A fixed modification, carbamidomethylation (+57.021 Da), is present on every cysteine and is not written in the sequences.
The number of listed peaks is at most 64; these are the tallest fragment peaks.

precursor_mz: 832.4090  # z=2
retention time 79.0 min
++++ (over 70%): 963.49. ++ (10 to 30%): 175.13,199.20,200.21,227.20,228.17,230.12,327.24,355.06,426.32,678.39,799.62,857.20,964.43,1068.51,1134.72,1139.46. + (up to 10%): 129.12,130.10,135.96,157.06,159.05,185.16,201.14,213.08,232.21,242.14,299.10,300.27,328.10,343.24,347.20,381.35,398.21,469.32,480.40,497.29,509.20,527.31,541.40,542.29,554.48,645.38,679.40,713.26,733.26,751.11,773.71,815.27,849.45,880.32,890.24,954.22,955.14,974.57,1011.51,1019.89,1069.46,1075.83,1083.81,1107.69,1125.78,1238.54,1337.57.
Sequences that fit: {"AGVVVVAGMFSPSDDGR": "99%"}
Chemical formula: C71H114N20O24S
Monoisotopic mass: 1662.8036 Da
Mass error: -0.1 ppm
Cleavages seen: 12 of 16
Measured neutral mass: 1662.803 Da
Fragment assignments:
- b2, 129.12
- y1-H2O, 157.06
- y1, 175.13
- b3, 228.17
- y2, 232.21
- b4, 327.24
- y3, 347.20
- a5, 398.21
- b5, 426.32
- y7, 733.26
- y8, 880.32
- y9, 1011.51
- y10, 1068.51
- y10 isotope, 1069.46
- y11, 1139.46
- y12, 1238.54
- y13, 1337.57

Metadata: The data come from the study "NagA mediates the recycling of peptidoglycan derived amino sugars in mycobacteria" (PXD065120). The sample under study is from Mycolicibacterium smegmatis. Whole-cell proteomics of Mycobacterium smegmatis wild type and a nagA deletion mutant grown in 7H9 medium to mid-exponential phase. The study asks how loss of the GlcNAc-6-P deacetylase NagA changes cell wall related protein abundance. Enzyme used for proteolysis: trypsin. Spectra were acquired on Orbitrap Fusion. Fragment masses are of low resolution, good to about 0.5 m/z.